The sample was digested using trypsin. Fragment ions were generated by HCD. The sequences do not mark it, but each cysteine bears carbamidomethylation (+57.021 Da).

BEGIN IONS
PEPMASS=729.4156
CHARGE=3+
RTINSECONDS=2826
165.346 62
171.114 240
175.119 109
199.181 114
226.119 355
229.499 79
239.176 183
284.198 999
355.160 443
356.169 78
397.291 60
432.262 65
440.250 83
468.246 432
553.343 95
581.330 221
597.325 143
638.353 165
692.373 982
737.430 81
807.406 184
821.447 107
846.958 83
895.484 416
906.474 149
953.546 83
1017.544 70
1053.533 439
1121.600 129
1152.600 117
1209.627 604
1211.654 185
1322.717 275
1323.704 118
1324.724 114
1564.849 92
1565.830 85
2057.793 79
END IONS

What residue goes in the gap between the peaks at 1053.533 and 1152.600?
The step is 99.067; valine (V) has residue mass 99.068 and matches it.

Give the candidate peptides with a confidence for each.
GLIIPQELLGVFVDPYKER (99%)

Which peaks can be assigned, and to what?
b3: 284.198
y5: 692.373
y10: 1209.627
int(PQE): 355.160
y8: 1053.533
int(IPQE): 468.246
y15++: 895.484
int(PQ): 226.119
y11: 1322.717
b2: 171.114
int(PQELL): 581.330
y6: 807.406
int(PQELLG): 638.353
y7: 906.474
y9: 1152.600
y1: 175.119
y13: 1564.849
y14++: 846.958
y3: 432.262